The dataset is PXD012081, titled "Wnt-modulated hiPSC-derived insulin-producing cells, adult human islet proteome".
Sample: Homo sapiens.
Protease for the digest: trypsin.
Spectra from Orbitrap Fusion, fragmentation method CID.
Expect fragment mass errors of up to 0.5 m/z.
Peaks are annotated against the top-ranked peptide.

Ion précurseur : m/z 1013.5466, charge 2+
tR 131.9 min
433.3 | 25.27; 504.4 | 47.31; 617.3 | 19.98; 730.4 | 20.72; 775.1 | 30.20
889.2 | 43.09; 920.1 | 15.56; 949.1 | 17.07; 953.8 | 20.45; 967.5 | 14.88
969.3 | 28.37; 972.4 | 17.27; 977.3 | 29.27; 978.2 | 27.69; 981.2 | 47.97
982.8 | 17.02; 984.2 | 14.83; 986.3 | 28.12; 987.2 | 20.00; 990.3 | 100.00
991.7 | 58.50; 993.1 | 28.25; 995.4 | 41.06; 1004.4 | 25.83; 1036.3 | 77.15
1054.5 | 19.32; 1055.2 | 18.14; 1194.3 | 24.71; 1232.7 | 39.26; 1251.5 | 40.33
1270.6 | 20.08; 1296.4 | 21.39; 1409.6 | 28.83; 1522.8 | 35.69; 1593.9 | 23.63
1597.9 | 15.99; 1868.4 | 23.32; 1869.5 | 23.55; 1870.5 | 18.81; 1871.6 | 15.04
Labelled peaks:
y2 433.3
y3 504.4
y4 617.3
y5 730.4
y7 990.3
y9 1194.3
y10 1251.5
y13 1597.9
b5 775.1
b7 889.2
b8 1036.3
b10 1296.4
b11 1409.6
b12 1522.8
b13 1593.9
p-H2O++ 1004.4
Putative peptide: [+229.1629]-AQGC[+57.0215]EGGFPYLIAGK[+229.1629] - 0.99
PTMs: a TMT 6/10/11-plex tag on the N-terminus, carbamidomethylation on C4 and a TMT 6/10/11-plex tag on K15; Theoretical neutral mass: 2025.0759 Da; Mass error: +1.3 ppm; Share of listed intensity explained: 49%; Cleavages seen: 9 of 14; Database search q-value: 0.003; Neutral mass: 2025.079 Da; Order not shown by the fragments: A1-Q2, G3-E5, P9-Y10, G14-K15